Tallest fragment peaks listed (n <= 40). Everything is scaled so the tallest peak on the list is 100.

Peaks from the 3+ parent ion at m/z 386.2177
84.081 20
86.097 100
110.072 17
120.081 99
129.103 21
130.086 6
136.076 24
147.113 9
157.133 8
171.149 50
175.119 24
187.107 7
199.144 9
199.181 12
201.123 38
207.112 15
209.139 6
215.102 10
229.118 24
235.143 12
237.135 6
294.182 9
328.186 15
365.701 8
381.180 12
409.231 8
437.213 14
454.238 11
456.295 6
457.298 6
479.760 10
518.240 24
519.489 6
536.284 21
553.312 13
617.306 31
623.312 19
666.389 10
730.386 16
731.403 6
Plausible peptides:
1. VVDLIVHM(+15.99)SK 0.99
Precursor mass error: -0.8 ppm
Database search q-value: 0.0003
Precursor neutral mass: 1155.631 Da
Order taken from the database: D3-L4, M8-S9
Fragment annotation:
147.113 y1+
381.180 y3+
518.240 y4+
617.306 y5+
730.386 y6+
365.701 y6++
479.760 y8++
199.144 b2+
129.103 y1-H2O+
130.086 y1-NH3+
454.238 y4-CH4SO+
553.312 y5-CH4SO+
666.389 y6-CH4SO+
171.149 a2+
328.186 internal VDL
84.081 immonium K-NH3
86.097 immonium L/I
110.072 immonium H

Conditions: Sampled organism(s): Arabidopsis thaliana. The study asks which proteins are near the Arabidopsis FRIENDLY (FMT) protein during translation, using TurboID proximity labelling. Seedlings expressing Turbo-FMT or the Turbo-YFP control were labelled with biotin, with or without prior cycloheximide to block translation. Biotinylated proteins were purified and identified by LC-MS/MS. The sample: material: seedlings; time: 8 days growth, 6 h biotin labelling; medium: liquid medium; extract: streptavidin-purified biotinylated proteins, on-bead trypsin digest. Protease for the digest: trypsin. MS instrument: Q Exactive Plus.